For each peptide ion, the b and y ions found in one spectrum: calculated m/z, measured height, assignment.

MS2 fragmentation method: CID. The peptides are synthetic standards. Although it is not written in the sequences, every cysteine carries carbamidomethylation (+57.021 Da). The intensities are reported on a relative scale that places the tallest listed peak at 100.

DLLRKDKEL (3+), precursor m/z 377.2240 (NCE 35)
229.118 ... 5 <b2> / 342.202 ... 4 <b3> / 371.216 ... 7 <b6++> / 389.239 ... 1 <y3> / 394.735 ... 8 <y6++> / 435.264 ... 4 <b7++> / 451.277 ... 100 <y7++> / 499.785 ... 7 <b8++> / 504.266 ... 2 <y4> / 507.819 ... 3 <y8++>

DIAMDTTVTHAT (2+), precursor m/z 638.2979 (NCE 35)
191.103 ... 2 <y2> / 229.118 ... 19 <b2> / 300.155 ... 30 <b3> / 328.162 ... 14 <y3> / 429.209 ... 27 <y4> / 431.196 ... 18 <b4> / 488.724 ... 3 <y9++> / 524.242 ... 25 <y10++> / 528.278 ... 36 <y5> / 543.250 ... 26 <b10++>
546.223 ... 15 <b5> / 578.769 ... 56 <b11++> / 580.784 ... 4 <y11++> / 629.325 ... 100 <y6> / 647.271 ... 4 <b6> / 730.373 ... 25 <y7> / 748.318 ... 14 <b7> / 845.400 ... 53 <y8> / 847.387 ... 19 <b8> / 948.434 ... 13 <b9>
976.440 ... 31 <y9> / 1047.478 ... 59 <y10> / 1085.493 ... 24 <b10> / 1156.530 ... 9 <b11>

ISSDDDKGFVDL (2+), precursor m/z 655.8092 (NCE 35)
201.123 ... 9 <b2> / 247.129 ... 35 <y2> / 346.197 ... 7 <y3> / 403.182 ... 4 <b4> / 454.722 ... 1 <y8++> / 483.214 ... 3 <b9++> / 493.266 ... 2 <y4> / 512.235 ... 1 <y9++> / 518.209 ... 15 <b5> / 532.748 ... 9 <b10++>
550.287 ... 3 <y5> / 555.751 ... 9 <y10++> / 590.262 ... 98 <b11++> / 599.267 ... 11 <y11++> / 633.236 ... 16 <b6> / 678.382 ... 4 <y6> / 761.331 ... 6 <b7> / 793.409 ... 13 <y7> / 818.353 ... 3 <b8> / 908.436 ... 11 <y8>
965.421 ... 30 <b9> / 1023.463 ... 8 <y9> / 1064.490 ... 100 <b10> / 1110.495 ... 49 <y10> / 1179.516 ... 11 <b11> / 1197.527 ... 15 <y11>

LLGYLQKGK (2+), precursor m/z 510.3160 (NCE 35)
204.134 ... 6 <y2> / 227.175 ... 17 <b2> / 284.197 ... 6 <b3> / 332.229 ... 5 <y3> / 368.721 ... 2 <y6++> / 397.232 ... 56 <y7++> / 447.260 ... 6 <b4> / 453.774 ... 45 <y8++> / 460.288 ... 12 <y4> / 560.344 ... 3 <b5>
573.372 ... 23 <y5> / 688.403 ... 3 <b6> / 736.435 ... 8 <y6> / 793.457 ... 100 <y7> / 816.498 ... 4 <b7> / 873.519 ... 3 <b8> / 906.541 ... 4 <y8>

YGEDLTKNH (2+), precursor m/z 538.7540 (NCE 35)
156.077 ... 12 <y1> / 221.092 ... 39 <b2> / 270.120 ... 37 <y2> / 306.677 ... 3 <y5++> / 350.135 ... 27 <b3> / 364.190 ... 6 <y6++> / 398.215 ... 29 <y3> / 428.712 ... 59 <y7++> / 457.222 ... 85 <y8++> / 461.219 ... 13 <b8++>
465.162 ... 59 <b4> / 499.262 ... 100 <y4> / 578.246 ... 15 <b5> / 612.346 ... 60 <y5> / 679.293 ... 6 <b6> / 727.373 ... 68 <y6> / 807.388 ... 12 <b7> / 856.416 ... 14 <y7> / 913.437 ... 14 <y8> / 921.431 ... 38 <b8>

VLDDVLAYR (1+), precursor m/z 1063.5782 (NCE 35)
409.219 ... 3 <y3> / 443.214 ... 5 <b4> / 522.303 ... 5 <y4> / 542.282 ... 4 <b5> / 621.372 ... 100 <y5> / 655.366 ... 3 <b6> / 726.403 ... 4 <b7> / 736.399 ... 86 <y6> / 851.426 ... 7 <y7> / 889.467 ... 6 <b8>

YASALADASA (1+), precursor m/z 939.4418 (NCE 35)
393.177 ... 2 <b4> / 434.188 ... 2 <y5> / 506.261 ... 12 <b5> / 547.272 ... 7 <y6> / 577.298 ... 15 <b6> / 618.309 ... 5 <y7> / 692.325 ... 39 <b7> / 705.341 ... 5 <y8> / 763.362 ... 100 <b8> / 776.378 ... 2 <y9>
850.394 ... 80 <b9>

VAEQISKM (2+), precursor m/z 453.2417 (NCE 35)
150.058 ... 37 <y1> / 171.113 ... 26 <b2> / 239.638 ... 5 <y4++> / 278.153 ... 27 <y2> / 300.155 ... 10 <b3> / 365.185 ... 46 <y3> / 368.189 ... 9 <y6++> / 378.716 ... 46 <b7++> / 403.707 ... 2 <y7++> / 428.214 ... 16 <b4>
478.269 ... 22 <y4> / 541.298 ... 44 <b5> / 606.328 ... 22 <y5> / 628.330 ... 35 <b6> / 735.371 ... 68 <y6> / 756.425 ... 100 <b7> / 806.408 ... 18 <y7>

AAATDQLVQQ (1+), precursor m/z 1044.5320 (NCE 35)
430.193 ... 2 <b5> / 487.287 ... 5 <y4> / 558.252 ... 2 <b6> / 615.346 ... 4 <y5> / 671.336 ... 32 <b7> / 730.373 ... 2 <y6> / 770.404 ... 100 <b8> / 831.421 ... 4 <y7> / 898.463 ... 62 <b9> / 902.458 ... 8 <y8>

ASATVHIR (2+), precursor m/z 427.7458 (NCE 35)
159.076 ... 9 <b2> / 175.119 ... 28 <y1> / 230.114 ... 2 <b3> / 262.669 ... 3 <y4++> / 288.203 ... 23 <y2> / 313.193 ... 36 <y5++> / 331.161 ... 11 <b4> / 340.690 ... 4 <b7++> / 348.711 ... 100 <y6++> / 392.227 ... 62 <y7++>
524.330 ... 47 <y4> / 567.289 ... 10 <b6> / 625.378 ... 41 <y5> / 680.373 ... 12 <b7> / 696.415 ... 29 <y6> / 783.447 ... 2 <y7>